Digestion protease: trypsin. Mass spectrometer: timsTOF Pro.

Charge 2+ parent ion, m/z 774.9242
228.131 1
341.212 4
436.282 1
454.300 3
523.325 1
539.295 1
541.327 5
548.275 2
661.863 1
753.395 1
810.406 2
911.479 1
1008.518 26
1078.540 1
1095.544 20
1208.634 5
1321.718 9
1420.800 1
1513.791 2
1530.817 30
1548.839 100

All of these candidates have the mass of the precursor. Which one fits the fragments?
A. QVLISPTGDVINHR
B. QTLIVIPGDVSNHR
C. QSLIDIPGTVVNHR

Choice A, QVLISPTGDVINHR.

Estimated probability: 99%
What each peak is: 228.13: b2+; 341.21: b3+; 436.28: b4-H2O+; 454.30: b4+; 523.33: b5-H2O+; 539.30: y4+; 541.33: b5+; 548.28: y10++; 753.40: y6+; 810.41: y7+; 911.48: b9+; 1008.52: y9+; 1078.54: y10-NH3+; 1095.54: y10+; 1208.63: y11+; 1321.72: y12+; 1420.80: y13+; 1548.84: p+